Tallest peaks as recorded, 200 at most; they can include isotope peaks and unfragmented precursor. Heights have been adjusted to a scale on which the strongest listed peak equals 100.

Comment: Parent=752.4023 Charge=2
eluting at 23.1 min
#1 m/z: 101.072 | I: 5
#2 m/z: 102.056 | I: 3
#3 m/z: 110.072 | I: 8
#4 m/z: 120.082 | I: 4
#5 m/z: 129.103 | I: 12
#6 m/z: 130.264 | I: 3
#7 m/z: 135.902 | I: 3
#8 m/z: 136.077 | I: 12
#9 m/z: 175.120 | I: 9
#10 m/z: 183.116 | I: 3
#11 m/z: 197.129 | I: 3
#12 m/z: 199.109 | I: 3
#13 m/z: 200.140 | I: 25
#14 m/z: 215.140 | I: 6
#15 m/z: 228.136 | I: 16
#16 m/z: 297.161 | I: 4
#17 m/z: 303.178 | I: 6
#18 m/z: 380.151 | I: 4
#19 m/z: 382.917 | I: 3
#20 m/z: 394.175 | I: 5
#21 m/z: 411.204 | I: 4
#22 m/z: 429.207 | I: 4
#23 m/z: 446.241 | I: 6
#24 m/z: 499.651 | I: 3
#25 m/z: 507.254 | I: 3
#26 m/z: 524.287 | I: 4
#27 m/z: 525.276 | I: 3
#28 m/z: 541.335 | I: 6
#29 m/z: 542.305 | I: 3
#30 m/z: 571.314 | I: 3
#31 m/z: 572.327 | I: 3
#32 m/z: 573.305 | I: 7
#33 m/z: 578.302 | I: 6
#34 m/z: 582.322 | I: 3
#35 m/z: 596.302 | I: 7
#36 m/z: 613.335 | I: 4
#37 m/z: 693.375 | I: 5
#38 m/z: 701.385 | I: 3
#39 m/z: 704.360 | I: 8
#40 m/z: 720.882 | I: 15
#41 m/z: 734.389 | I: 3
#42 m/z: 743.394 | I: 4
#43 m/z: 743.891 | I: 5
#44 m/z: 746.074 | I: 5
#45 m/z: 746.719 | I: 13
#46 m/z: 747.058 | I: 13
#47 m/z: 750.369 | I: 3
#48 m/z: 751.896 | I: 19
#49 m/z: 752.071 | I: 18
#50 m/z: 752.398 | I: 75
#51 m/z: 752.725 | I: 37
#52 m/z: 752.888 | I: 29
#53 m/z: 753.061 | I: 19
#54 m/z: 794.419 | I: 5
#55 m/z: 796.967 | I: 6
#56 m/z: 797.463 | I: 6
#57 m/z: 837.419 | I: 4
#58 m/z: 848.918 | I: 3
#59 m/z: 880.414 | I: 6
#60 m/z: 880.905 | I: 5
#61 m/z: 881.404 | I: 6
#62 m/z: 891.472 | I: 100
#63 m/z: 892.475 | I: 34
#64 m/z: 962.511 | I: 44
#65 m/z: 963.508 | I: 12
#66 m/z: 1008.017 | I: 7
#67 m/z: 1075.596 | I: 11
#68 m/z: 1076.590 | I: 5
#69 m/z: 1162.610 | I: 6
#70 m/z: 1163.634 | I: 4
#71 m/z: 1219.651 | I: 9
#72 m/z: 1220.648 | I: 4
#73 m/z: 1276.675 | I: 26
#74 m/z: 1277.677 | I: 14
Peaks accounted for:
  175.120 y1
  303.178 y3
  693.375 y7
  794.419 y8
  891.472 y9
  446.241 y9(2+)
  962.511 y10
  1075.596 y11
  1219.651 y13
  1276.675 y14
  228.136 b2
  429.207 b5
  613.335 b7
  573.305 y12-NH3(2+)
  411.204 b5-H2O
  524.287 b6-H2O
  525.276 b6-NH3
  596.302 b7-NH3
  200.140 a2
  743.394 prec-H2O(2+)
  743.891 prec-NH3(2+)
  199.109 int PT
  136.077 imm. Y
  892.475 y9+i
  963.508 y10+i
  1076.590 y11+i
  1220.648 y13+i
  1277.677 y14+i
Peptide: NLGGSLAPTGGYIAGR
Estimated confidence: 0.99
Chemical formula: C65H106N20O21
Explained intensity: 49%
Cleavages seen: 9 of 15
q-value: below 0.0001
Protein match: Cystathionine beta-lyase protein involved in aluminum resistance (DEACI_2612, A0A8S0WZG9)
Organism: Acididesulfobacillus acetoxydans
Measured neutral mass: 1502.790 Da

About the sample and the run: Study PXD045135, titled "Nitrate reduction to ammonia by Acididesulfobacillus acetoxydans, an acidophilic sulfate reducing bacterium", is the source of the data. Sampled organism(s): Acididesulfobacillus acetoxydans. Sample details: strain: DSM 29876; material: cells; medium: anoxic basal medium with glycerol and yeast extract; time: mid-exponential phase; treatment: sulfate as electron acceptor (20 mM sulfate). Digested with trypsin. Recorded with HCD fragmentation (instrument: Orbitrap Exploris 480).